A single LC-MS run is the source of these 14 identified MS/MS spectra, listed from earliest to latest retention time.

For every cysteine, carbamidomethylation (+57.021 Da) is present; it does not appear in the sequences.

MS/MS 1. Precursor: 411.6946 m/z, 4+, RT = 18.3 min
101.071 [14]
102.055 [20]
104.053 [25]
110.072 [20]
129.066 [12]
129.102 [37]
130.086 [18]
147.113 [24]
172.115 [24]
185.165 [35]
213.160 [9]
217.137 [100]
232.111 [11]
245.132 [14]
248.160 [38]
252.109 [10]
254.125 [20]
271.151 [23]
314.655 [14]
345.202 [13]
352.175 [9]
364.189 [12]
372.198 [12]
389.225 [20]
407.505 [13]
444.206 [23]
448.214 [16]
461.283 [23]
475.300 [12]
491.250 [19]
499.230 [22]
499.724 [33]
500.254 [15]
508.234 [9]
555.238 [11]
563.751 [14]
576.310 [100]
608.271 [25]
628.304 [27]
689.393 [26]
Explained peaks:
y2	248.160
y1-H2O	129.102
b8-H2O++	499.724
y5	628.304
y1	147.113
b2	271.151
y7++	444.206
y8-H2O++	499.230
b2-NH3	254.125
immonium H	110.072
immonium E	102.055
y4	491.250
y1-NH3	130.086
b4	500.254
y9-H2O++	563.751
y5++	314.655
immonium Q	101.071
b3	372.198
y6++	364.189
y8++	508.234
Top hit: NRTQEQCVHNETK
Match confidence: 0.99
Precursor error: +0.7 ppm; Share of listed intensity explained: 45%; Bond coverage: 10 of 12; Taxon: Homo sapiens; Measured neutral mass: 1642.749 Da

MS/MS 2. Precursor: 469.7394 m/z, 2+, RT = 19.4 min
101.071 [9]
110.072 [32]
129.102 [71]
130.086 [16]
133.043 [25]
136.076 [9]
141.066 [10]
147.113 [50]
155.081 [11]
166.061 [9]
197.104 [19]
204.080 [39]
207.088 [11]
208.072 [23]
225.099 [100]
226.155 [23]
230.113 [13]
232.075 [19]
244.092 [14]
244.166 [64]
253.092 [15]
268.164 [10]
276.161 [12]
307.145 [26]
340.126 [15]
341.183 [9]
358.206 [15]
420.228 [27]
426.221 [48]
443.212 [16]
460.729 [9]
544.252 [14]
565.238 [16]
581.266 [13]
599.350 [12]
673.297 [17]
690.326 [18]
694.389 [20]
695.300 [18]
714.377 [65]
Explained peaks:
b2	225.099
y1-H2O	129.102
y6	714.377
y2	244.166
y1	147.113
y7++	426.221
immonium H	110.072
y2-H2O	226.155
a2	197.104
b6	695.300
y1-NH3	130.086
b3	340.126
internal-HD	253.092
y3	358.206
internal-DQ	244.092
b5	581.266
y5	599.350
b2-H2O	207.088
y3-NH3	341.183
parent-H2O++	460.729
immonium Q	101.071
Top hit: SHDQLNPK
Match confidence: 0.99
Precursor error: +2.7 ppm; Share of listed intensity explained: 65%; Bond coverage: 6 of 7; Taxon: Homo sapiens; Measured neutral mass: 937.464 Da

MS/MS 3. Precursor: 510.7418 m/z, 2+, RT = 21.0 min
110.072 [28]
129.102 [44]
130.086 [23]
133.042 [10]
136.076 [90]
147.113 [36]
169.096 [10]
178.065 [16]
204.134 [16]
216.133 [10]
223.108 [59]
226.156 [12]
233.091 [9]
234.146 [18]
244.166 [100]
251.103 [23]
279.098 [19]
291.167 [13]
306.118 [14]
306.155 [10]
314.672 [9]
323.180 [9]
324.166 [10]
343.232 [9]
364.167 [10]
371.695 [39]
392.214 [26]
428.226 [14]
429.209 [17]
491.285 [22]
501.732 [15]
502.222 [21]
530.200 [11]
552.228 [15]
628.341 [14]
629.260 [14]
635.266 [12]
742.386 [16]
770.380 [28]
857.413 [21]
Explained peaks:
immonium Y	136.076
y1-H2O	129.102
y7++	371.695
y1	147.113
immonium H	110.072
y4	392.214
a2	251.103
y1-NH3	130.086
y5	491.285
y8	857.413
b2	279.098
y2	234.146
y8++	429.209
y7	742.386
parent-H2O++	501.732
y6	628.341
b4	530.200
y2-H2O	216.133
y6++	314.672
Top hit: YDNHVGTSK
Match confidence: 0.99
Precursor error: +1.8 ppm; Share of listed intensity explained: 54%; Bond coverage: 7 of 8; Taxon: Homo sapiens; Measured neutral mass: 1019.469 Da

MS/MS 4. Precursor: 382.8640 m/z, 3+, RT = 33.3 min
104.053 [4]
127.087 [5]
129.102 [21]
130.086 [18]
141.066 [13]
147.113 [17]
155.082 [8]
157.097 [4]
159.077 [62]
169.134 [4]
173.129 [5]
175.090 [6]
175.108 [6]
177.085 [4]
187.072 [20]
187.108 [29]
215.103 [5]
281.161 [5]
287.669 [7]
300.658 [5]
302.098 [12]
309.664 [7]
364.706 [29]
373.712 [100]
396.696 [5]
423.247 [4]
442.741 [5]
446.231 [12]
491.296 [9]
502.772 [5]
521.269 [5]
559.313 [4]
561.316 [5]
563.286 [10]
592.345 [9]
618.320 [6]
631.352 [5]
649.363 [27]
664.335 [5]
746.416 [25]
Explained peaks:
y7++	373.712
a2	159.077
y7-H2O++	364.706
internal-DV-CO	187.108
y6	649.363
y7	746.416
y1-H2O	129.102
b2	187.072
y1-NH3	130.086
y1	147.113
b3	302.098
y5	592.345
y4	491.296
internal-PG	155.082
y5-H2O++	287.669
internal-PG-CO	127.087
y6-H2O	631.352
internal-DV	215.103
y8++	423.247
Top hit: DADVPGTSTRK
Match confidence: 0.99
Precursor error: +2.2 ppm; Share of listed intensity explained: 77%; Bond coverage: 7 of 10; Taxon: Homo sapiens; Measured neutral mass: 1145.570 Da

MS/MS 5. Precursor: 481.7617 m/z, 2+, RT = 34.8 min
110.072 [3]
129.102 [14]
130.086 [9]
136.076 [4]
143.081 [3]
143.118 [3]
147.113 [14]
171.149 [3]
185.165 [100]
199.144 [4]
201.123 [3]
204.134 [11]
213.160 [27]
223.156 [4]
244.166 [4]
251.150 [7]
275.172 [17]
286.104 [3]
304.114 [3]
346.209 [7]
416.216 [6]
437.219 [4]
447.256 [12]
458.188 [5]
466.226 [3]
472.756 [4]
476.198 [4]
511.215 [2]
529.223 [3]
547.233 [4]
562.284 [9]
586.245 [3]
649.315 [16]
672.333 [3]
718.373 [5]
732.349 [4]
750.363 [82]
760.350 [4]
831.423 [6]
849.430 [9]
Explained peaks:
a2	185.165
y8	750.363
b2	213.160
y3	275.172
y7	649.315
y1-H2O	129.102
y1	147.113
y5	447.256
y2	204.134
y1-NH3	130.086
y6	562.284
y9	849.430
y4	346.209
y9-H2O++	416.216
y9-H2O	831.423
parent-H2O++	472.756
y8-H2O	732.349
internal-AA	143.081
internal-TSD-H2O	286.104
internal-TSD	304.114
internal-VT	201.123
Top hit: LVTSDTAAGK
Match confidence: 0.99
Precursor error: +0.9 ppm; Share of listed intensity explained: 83%; Bond coverage: 9 of 9; Taxon: Homo sapiens; Measured neutral mass: 961.509 Da

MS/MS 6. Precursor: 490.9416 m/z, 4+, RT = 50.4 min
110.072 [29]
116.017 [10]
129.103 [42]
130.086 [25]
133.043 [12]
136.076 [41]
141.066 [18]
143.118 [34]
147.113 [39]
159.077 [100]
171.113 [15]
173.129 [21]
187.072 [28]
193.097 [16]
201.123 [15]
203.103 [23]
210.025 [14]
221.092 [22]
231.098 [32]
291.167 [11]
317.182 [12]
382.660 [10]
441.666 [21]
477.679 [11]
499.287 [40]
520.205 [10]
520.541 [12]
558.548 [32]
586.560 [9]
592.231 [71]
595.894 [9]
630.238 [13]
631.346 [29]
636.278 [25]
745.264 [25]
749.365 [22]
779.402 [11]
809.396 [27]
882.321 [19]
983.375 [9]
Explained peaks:
a2	159.077
y13+++	592.231
y1-H2O	129.103
immonium Y	136.076
y1	147.113
y12+++	558.548
immonium H	110.072
b2	187.072
y1-NH3	130.086
y5	745.264
y6++	441.666
internal-VT-CO	173.129
y6	882.321
internal-VT	201.123
y4	630.238
immonium C(cam)	133.043
y11+++ isotope	520.541
y11+++	520.205
y7	983.375
Top hit: DATDRCCVTHDCCYK
Match confidence: 0.99
Precursor error: +2.1 ppm; Share of listed intensity explained: 58%; Bond coverage: 8 of 14; Taxon: Homo sapiens; Measured neutral mass: 1959.737 Da

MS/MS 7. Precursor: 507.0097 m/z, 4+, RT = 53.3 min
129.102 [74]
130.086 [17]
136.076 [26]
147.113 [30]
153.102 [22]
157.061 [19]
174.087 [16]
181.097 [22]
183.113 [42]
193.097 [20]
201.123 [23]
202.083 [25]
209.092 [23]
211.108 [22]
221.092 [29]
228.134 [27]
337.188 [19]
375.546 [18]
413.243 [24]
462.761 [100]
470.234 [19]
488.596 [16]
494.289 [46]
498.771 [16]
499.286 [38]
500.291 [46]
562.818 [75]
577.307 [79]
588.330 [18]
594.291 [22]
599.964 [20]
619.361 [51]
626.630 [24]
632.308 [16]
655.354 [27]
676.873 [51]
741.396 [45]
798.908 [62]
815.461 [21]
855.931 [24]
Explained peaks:
y9++	562.818
y1-H2O	129.102
y13++	798.908
y10++	619.361
y11++	676.873
y8++	494.289
y12++	741.396
y1	147.113
b2	228.134
y14++	855.931
y10+++	413.243
b2-NH3	211.108
y15+++	599.964
y9+++	375.546
y1-NH3	130.086
Top hit: LNSNDEDIHTANERRLK
Match confidence: 0.99
Precursor error: +3.0 ppm; Share of listed intensity explained: 45%; Bond coverage: 9 of 16; Taxon: Homo sapiens; Measured neutral mass: 2024.010 Da

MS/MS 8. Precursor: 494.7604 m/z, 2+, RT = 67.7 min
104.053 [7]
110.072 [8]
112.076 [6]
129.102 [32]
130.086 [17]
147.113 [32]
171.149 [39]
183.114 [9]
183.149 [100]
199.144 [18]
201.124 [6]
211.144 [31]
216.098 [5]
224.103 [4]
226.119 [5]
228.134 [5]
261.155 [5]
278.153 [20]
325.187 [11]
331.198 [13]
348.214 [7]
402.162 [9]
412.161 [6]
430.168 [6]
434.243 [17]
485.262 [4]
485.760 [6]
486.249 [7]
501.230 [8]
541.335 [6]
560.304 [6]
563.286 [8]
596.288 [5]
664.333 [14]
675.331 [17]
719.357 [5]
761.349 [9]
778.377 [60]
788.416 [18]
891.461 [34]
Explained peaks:
a2	183.149
y7	778.377
y8	891.461
y1	147.113
y1-H2O	129.102
b2	211.144
y2	278.153
y4	434.243
y1-NH3	130.086
y6	664.333
b3	325.187
internal-NTEG	402.162
y7-NH3	761.349
y5	563.286
immonium M	104.053
parent-NH3++	486.249
parent-H2O++	485.760
internal-LN	228.134
internal-NT	216.098
Top hit: PLNTEGVMK
Match confidence: 0.99
Precursor error: +0.3 ppm; Share of listed intensity explained: 67%; Bond coverage: 7 of 8; Taxon: Homo sapiens; Measured neutral mass: 987.506 Da

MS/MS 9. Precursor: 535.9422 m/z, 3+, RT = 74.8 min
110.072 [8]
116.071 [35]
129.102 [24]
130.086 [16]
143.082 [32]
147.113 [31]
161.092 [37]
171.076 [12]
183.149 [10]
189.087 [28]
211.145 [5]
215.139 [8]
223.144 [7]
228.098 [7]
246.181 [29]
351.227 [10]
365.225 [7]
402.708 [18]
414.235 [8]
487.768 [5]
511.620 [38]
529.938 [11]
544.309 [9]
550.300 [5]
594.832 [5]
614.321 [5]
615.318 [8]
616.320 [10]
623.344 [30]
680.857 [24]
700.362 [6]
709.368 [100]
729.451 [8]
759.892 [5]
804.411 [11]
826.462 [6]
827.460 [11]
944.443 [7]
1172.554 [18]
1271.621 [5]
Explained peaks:
y14++	709.368
a2	161.092
y1	147.113
y12++	623.344
y2	246.181
b2	189.087
y1-H2O	129.102
y13++	680.857
y1-NH3	130.086
b2-H2O	171.076
parent-H2O+++	529.938
y10++	544.309
internal-TL	215.139
b3-H2O	228.098
y14-H2O++	700.362
y9++	487.768
y11++	594.832
y15++	759.892
Top hit: STGDGTLGRASEVEVK
Match confidence: 0.99
Precursor error: +2.6 ppm; Share of listed intensity explained: 59%; Bond coverage: 9 of 15; Taxon: Homo sapiens; Measured neutral mass: 1604.805 Da

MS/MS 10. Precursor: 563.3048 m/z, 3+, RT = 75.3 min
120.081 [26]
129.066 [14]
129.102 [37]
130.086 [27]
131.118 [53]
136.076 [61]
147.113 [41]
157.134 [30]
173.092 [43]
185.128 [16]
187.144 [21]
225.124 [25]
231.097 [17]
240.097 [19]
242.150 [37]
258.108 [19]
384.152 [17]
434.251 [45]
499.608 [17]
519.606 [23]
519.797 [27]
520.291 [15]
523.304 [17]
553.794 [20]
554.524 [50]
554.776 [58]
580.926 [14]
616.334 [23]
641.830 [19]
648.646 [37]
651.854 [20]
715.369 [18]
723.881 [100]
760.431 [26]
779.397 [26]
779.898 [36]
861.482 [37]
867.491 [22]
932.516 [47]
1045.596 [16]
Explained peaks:
y14++	723.881
y8	932.516
y1	147.113
y7	861.482
y1-H2O	129.102
b2	242.150
y15-NH3++ isotope	779.898
y1-NH3	130.086
y6	760.431
y15-NH3++	779.397
b2-NH3	225.124
y11++	616.334
y12++	651.854
internal-AGE	258.108
internal-AGE-H2O	240.097
y14-NH3++	715.369
y9++	523.304
y9	1045.596
Top hit: IQGSAGEIATSQERLK
Match confidence: 0.99
Precursor error: +1.5 ppm; Share of listed intensity explained: 47%; Bond coverage: 8 of 15; Taxon: Homo sapiens; Measured neutral mass: 1686.893 Da

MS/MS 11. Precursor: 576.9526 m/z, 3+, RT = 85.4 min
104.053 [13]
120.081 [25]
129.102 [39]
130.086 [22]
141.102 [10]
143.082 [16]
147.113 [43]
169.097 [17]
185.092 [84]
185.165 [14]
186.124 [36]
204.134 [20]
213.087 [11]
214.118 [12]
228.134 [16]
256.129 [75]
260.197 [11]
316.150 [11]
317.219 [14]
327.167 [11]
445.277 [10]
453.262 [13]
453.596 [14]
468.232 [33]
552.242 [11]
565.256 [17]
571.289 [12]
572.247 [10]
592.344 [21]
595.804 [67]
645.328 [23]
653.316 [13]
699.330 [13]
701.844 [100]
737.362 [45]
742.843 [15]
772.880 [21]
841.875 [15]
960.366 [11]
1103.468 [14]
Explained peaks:
y12++	701.844
b2	185.092
b3	256.129
y10++	595.804
y13++	737.362
y1	147.113
y1-H2O	129.102
y1-NH3	130.086
y14++	772.880
internal-AP	169.097
internal-AA	143.082
a3	228.134
y11++	653.316
internal-AAA	214.118
internal-VSE	316.150
b4	327.167
internal-PD	213.087
y2	260.197
internal-AP-CO	141.102
Top hit: (+42.01)-AAAAPDSRVSEEENLK
Match confidence: 0.90
Precursor error: +1.9 ppm; Share of listed intensity explained: 64%; Bond coverage: 7 of 15; Taxon: Homo sapiens; Measured neutral mass: 1727.836 Da

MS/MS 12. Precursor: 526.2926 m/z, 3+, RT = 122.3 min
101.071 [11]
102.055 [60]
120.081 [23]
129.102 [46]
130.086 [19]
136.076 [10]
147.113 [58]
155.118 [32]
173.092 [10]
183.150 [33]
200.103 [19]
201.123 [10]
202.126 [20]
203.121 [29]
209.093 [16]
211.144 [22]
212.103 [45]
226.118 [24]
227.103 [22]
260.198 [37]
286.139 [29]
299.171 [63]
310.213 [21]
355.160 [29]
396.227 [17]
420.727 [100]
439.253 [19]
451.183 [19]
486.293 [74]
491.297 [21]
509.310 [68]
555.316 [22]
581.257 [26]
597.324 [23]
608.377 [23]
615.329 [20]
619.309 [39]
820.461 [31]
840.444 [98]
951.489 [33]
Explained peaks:
y7++	420.727
y7	840.444
y4	486.293
b5	509.310
b3	299.171
immonium E	102.055
y1	147.113
y1-H2O	129.102
y2	260.198
internal-PI-CO	183.150
internal-EPQ	355.160
internal-PQEPE	581.257
internal-PQ	226.118
b6	608.377
y5-H2O	597.324
internal-PI	211.144
internal-EP	227.103
b5-H2O	491.297
internal-VPI	310.213
y5	615.329
b2	200.103
y1-NH3	130.086
internal-PIVE	439.253
b4	396.227
internal-EP-H2O	209.093
a1	101.071
Top hit: QAVPIVEPQEPEIK
Match confidence: 0.99
Precursor error: +3.3 ppm; Share of listed intensity explained: 73%; Bond coverage: 10 of 13; Taxon: Homo sapiens; Measured neutral mass: 1575.856 Da

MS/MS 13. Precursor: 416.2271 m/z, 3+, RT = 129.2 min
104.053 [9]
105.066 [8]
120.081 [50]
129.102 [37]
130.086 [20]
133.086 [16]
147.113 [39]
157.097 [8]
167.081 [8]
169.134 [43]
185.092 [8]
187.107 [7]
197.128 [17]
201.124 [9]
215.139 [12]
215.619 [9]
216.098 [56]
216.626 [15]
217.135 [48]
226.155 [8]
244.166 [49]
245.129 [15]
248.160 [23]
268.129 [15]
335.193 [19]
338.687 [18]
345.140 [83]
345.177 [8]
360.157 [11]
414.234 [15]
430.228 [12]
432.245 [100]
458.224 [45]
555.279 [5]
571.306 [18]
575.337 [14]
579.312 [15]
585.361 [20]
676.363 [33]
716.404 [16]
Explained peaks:
y4	432.245
b3	345.140
b2	216.098
immonium F	120.081
internal-PF-CO	217.135
b4	458.224
y1	147.113
y1-H2O	129.102
y6	676.363
y2	248.160
y1-NH3	130.086
y3	335.193
y6++	338.687
b5	571.306
y5	579.312
internal-PF	245.129
y4-H2O	414.234
y4++	216.626
a4	430.228
internal-PS-H2O	167.081
internal-PS-CO	157.097
internal-PS	185.092
Top hit: SQEIIPFPSTK
Match confidence: 0.99
Precursor error: -0.8 ppm; Share of listed intensity explained: 71%; Bond coverage: 9 of 10; Taxon: Homo sapiens; Measured neutral mass: 1245.659 Da

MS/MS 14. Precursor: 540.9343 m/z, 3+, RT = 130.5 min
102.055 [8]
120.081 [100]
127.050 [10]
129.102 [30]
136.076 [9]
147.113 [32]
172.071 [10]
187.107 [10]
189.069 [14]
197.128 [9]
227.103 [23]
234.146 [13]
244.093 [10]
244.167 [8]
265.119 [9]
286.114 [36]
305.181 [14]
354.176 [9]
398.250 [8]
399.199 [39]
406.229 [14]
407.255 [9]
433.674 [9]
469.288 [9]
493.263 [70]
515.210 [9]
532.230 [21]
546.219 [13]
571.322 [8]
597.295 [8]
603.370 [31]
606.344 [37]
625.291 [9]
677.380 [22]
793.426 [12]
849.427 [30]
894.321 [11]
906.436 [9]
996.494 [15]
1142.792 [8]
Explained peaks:
immonium F	120.081
y5	493.263
b4	399.199
y6	606.344
b3	286.114
y1	147.113
y1-H2O	129.102
y9	849.427
internal-PE	227.103
y7	677.380
y10	996.494
y3	305.181
y4	406.229
internal-PEFGD	546.219
y2	234.146
internal-GDA	244.093
b2	172.071
b6	625.291
immonium E	102.055
a6	597.295
Top hit: NGNLPEFGDAISTASK
Match confidence: 0.99
Precursor error: +1.2 ppm; Share of listed intensity explained: 71%; Bond coverage: 12 of 15; Taxon: Homo sapiens; Measured neutral mass: 1619.781 Da

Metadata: Species sampled: Homo sapiens. The sample: material: colorectal tissue, microdissected cells (FFPE); clinical group: adenoma. Digest: trypsin. Fragmentation was carried out by HCD.